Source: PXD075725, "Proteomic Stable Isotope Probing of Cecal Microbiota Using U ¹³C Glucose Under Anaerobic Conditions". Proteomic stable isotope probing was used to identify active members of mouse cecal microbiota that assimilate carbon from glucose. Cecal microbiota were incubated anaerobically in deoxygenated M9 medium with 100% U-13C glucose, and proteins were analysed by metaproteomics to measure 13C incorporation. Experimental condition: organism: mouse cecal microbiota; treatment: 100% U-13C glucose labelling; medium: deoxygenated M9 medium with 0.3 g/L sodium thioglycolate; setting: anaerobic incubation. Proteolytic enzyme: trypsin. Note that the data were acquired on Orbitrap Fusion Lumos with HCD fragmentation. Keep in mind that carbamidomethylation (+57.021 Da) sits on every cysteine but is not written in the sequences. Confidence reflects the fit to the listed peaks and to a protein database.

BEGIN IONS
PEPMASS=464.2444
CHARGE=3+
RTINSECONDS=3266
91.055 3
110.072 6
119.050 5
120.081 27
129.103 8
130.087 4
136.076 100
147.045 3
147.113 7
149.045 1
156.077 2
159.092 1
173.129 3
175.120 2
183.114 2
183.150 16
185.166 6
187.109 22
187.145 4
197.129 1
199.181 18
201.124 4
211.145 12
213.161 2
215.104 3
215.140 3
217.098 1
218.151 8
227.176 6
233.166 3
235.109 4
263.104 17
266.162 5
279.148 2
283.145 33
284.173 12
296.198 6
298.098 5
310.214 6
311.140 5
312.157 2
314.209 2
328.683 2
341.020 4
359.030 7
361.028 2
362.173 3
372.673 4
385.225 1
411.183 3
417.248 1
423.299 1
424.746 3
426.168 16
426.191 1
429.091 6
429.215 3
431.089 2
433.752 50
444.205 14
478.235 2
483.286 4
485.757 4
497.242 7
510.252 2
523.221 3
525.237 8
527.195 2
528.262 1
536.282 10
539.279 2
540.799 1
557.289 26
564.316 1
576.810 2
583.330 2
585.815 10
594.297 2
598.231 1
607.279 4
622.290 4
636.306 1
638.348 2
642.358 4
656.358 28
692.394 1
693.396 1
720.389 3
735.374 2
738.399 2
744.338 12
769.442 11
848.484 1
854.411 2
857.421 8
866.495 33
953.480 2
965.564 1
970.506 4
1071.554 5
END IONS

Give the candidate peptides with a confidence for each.
YFDVPLVLCHK [very high]

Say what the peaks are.
imm. H (110.07), imm. F (120.08), y1-18 (129.10), y1-17 (130.09), imm. Y (136.08), y1 (147.11), int PL-28 (183.15), int LV-28 (185.17), int DV-28 (187.11), int VP (197.13), int PL (211.15), int LV (213.16), int DV (215.10), int FD-28 (235.11), int FD (263.10), y2-18 (266.16), y4^2 (279.15), a2 (283.15), y2 (284.17), int CH (298.10), int VPL (310.21), b2 (311.14), int DVP (312.16), y5^2 (328.68), int FDV (362.17), y6^2 (385.23), int LCH (411.18), int PLVL (423.30), b3 (426.17), y3-18 (426.19), y7^2 (433.75), y3 (444.21), y8^2 (483.29), a4 (497.24), int VLCH (510.25), b4 (525.24), y4-18 (539.28), y9^2 (540.80), y4 (557.29), int PLVLC (583.33), a5 (594.30), b5 (622.29), y5 (656.36), int PLVLCH (720.39), b6 (735.37), y6 (769.44), y7 (866.50), y8 (965.56)

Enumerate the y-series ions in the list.
y1, y2, y3, y4, y5, y6, y7, y8 and y9.

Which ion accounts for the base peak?
The peak at m/z 136.076 comes from imm. Y, that is, the immonium ion of tyrosine.

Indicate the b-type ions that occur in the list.
b2, b3, b4, b5 and b6.

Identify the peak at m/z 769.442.
The ion y6 gives the peak at m/z 769.442; it corresponds to the last 6 residues (LVLCHK), charge 1+.